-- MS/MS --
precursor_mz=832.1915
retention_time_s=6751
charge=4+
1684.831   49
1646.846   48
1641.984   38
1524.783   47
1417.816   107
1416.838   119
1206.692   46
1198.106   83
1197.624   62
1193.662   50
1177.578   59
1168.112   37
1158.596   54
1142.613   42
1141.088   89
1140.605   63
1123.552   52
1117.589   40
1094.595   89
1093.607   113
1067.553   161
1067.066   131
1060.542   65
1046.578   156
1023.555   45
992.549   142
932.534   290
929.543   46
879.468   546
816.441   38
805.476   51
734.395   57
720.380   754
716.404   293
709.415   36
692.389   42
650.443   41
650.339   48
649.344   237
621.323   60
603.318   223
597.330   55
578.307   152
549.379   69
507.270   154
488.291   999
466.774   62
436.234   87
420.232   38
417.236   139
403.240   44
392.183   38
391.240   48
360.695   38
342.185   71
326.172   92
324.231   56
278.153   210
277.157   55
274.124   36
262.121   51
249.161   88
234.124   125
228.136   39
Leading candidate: VQAHAAAALVNFSEDC[+57.0215]PKPILTLYLDPLMK (confidence 99%)
PTMs: carbamidomethylation on C16; Chemical formula: C151H241N37O43S2; Monoisotopic mass: 3324.7250 Da; Cleavages seen: 22 of 29; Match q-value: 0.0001; Protein: TOG domain-containing protein (A0A8R2M1S6); Precursor neutral mass: 3324.737 Da
Fragment matches: 228.14 b2 | 234.12 internal NF-CO | 249.16 internal LY-CO | 262.12 internal NF | 277.16 internal LY | 278.15 y2 | 324.23 internal PIL | 326.17 internal LDP | 342.19 internal PLM | 360.70 b8++ | 391.24 y3 | 392.18 internal YLD | 417.24 b9++ | 436.23 b4 | 466.77 b10++ | 488.29 y4 | 507.27 b5 | 549.38 internal PKPIL | 578.31 b6 | 597.33 b12++ | 603.32 y5 | 649.34 b7 | 692.39 a8 | 716.40 y6 | 720.38 b8 | 816.44 b23+++ | 879.47 y7 | 932.53 b10 | 992.55 y8 | 1023.56 y17++ | 1046.58 b11 | 1060.54 b20++ | 1067.07 y18++ | 1093.61 y9 | 1140.61 y19++ | 1158.60 b22-H2O++ | 1193.66 b12 | 1197.62 y20++ | 1206.69 y10 | 1416.84 y12 | 1524.78 b28++ | 1641.98 y14

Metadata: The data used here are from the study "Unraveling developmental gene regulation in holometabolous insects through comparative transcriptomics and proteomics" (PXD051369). The sample is from Bombyx mori. Sample details: material: whole animal; time: egg, freshly laid (white); stage: egg. The proteins were cleaved with trypsin. The measurements used Orbitrap Exploris 480 as the mass spectrometer and HCD for fragmentation.